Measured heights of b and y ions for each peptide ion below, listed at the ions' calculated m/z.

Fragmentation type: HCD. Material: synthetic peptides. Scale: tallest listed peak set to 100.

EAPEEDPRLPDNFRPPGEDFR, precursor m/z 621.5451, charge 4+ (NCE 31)
175.119	32	y1
201.087	6	b2
219.111	1	y3²⁺
298.140	16	b3
322.187	69	y2
487.246	1	y8²⁺
556.225	4	b5
566.257	6	y4
567.775	3	b10²⁺
604.976	100	y15³⁺
617.802	6	y10²⁺
623.278	5	y5
671.252	1	b6
675.315	3	y11²⁺
686.333	9	y17³⁺
720.331	1	y6
729.347	1	y18³⁺
761.698	29	y19³⁺
780.384	6	y13²⁺
785.377	3	y20³⁺
817.384	4	y7
924.406	2	b8
973.485	3	y8

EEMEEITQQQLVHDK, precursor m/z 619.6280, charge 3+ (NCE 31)
147.113	100	y1
259.092	36	b2
262.140	12	y2
306.179	2	y5²⁺
390.133	16	b3
399.199	27	y3
498.267	9	y4
548.791	13	y9²⁺
605.333	14	y10²⁺
648.218	7	b5
669.854	9	y11²⁺
734.376	15	y12²⁺
739.410	12	y6
761.302	5	b6
798.372	3	b13²⁺
867.468	10	y7
995.527	26	y8
1096.575	14	y9

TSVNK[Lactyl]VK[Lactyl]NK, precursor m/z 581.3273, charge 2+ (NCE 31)
147.113	100	y1
189.087	45	b2
261.156	13	y2
288.155	5	b3
380.732	1	y5²⁺
437.753	2	y6²⁺
461.272	48	y3
487.287	17	y7²⁺
560.340	28	y4
602.314	9	b5
701.383	1	b6
760.456	33	y5
874.499	52	y6
973.568	12	y7

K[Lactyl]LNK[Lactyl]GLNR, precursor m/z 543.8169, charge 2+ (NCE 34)
175.119	16	y1
289.162	9	y2
314.207	12	b2
387.217	2	y6²⁺
402.246	4	y3
428.250	12	b3
459.267	30	y4
628.366	3	b4
659.383	23	y5
773.426	100	y6
886.510	37	y7